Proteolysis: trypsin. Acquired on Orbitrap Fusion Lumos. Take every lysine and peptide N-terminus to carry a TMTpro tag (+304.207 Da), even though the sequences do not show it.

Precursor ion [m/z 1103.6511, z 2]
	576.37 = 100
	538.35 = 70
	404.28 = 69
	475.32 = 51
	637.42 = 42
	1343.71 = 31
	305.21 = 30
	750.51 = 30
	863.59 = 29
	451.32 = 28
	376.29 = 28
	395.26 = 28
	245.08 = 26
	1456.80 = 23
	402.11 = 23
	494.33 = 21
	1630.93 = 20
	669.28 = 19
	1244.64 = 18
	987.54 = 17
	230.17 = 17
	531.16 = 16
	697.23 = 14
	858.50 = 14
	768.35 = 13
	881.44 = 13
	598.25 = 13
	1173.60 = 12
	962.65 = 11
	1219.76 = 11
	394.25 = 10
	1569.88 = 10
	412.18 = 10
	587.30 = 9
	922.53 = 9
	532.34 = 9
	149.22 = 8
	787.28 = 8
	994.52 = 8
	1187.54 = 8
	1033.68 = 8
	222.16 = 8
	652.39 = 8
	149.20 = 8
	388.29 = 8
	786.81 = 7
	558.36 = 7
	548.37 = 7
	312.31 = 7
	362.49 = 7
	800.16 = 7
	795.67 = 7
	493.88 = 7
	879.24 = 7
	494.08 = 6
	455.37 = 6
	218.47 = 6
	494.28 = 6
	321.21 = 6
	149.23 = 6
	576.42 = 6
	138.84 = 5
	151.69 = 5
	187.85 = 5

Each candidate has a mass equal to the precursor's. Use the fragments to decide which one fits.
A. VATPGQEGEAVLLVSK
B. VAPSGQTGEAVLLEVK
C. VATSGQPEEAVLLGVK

A: VATPGQEGEAVLLVSK. A count of matched b and y ions gives 19 for A, 3 for B and 5 for C.

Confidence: 99%
Ions assigned: 451.32 is y1 +K | 538.35 is y2 +S | 637.42 is y3 +V | 750.51 is y4 +L | 863.59 is y5 +L | 962.65 is y6 +V | 1033.68 is y7 +A | 1219.76 is y9 +GE | 1630.93 is y13 | 404.28 is b1 +V | 475.32 is b2 +A | 576.37 is b3 +T | 858.50 is b6 +PGQ | 987.54 is b7 +E | 1173.60 is b9 +GE | 1244.64 is b10 +A | 1343.71 is b11 +V | 1456.80 is b12 +L | 1569.88 is b13 +L | 558.36 is b3-H2O | 376.29 is a1 | 548.37 is a3 | 412.18 is PGQE internal | 598.25 is PGQEGE internal | 305.21 is whole tag